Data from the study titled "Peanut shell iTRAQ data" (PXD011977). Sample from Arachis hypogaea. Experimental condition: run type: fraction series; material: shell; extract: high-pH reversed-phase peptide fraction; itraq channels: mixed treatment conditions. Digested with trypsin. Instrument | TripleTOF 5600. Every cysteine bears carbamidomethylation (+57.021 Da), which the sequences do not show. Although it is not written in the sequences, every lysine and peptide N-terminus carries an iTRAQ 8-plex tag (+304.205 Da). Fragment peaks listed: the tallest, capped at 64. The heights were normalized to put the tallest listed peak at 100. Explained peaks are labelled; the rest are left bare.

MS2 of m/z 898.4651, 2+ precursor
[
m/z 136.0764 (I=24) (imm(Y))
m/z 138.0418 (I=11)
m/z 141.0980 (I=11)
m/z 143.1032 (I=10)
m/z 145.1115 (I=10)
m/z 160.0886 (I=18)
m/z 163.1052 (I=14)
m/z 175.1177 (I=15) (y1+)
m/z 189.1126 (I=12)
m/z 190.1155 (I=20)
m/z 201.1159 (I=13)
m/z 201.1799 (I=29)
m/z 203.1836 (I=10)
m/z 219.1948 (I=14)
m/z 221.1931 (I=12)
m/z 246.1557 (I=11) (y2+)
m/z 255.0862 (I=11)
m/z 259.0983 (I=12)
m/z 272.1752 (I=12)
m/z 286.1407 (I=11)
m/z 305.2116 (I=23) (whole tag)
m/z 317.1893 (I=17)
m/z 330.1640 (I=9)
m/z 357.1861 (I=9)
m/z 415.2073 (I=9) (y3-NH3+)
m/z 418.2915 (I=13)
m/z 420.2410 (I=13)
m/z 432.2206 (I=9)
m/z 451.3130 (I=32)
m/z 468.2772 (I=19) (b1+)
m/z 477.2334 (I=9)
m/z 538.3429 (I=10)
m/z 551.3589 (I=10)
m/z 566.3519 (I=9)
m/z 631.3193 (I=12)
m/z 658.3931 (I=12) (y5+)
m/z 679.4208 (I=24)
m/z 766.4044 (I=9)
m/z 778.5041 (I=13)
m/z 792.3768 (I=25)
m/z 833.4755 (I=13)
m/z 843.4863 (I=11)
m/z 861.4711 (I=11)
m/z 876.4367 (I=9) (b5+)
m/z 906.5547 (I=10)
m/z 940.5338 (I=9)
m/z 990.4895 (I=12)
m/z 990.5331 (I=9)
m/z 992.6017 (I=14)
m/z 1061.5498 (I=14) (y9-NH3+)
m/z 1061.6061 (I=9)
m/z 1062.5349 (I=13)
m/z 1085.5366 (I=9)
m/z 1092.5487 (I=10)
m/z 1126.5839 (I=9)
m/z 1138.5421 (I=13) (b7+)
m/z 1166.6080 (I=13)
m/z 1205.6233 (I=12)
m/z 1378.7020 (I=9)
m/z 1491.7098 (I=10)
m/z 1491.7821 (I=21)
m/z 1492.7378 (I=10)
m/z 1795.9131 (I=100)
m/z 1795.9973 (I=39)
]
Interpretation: YYSTGFDLIWAR, strong, 90%
Precursor mass error: -5.1 ppm
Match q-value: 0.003
Protein: Delta(3)-Delta(2)-enoyl-CoA isomerase (Ahy_B10g101006, A0A444WY93)
Location: 59-70
Neutral mass: 1794.916 Da